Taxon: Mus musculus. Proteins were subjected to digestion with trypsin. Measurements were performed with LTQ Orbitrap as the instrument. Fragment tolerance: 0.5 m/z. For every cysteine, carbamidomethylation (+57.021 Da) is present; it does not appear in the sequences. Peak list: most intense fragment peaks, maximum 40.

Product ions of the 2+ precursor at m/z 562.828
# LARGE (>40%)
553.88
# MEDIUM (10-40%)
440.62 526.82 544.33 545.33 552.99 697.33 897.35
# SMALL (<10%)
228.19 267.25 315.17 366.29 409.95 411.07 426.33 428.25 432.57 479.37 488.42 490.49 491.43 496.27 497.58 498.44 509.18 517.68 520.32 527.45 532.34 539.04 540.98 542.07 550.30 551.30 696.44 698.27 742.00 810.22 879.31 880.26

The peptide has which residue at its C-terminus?
Lysine, written K.

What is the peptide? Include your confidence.
1) LNSLMSLVNK[Label:13C(6)], 99%

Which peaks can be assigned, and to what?
228.19 → b2
267.25 → y2
315.17 → b3
366.29 → y3
428.25 → b4
479.37 → y4
553.88 → prec-18^2
697.33 → y6
698.27 → y6 M+1
897.35 → y8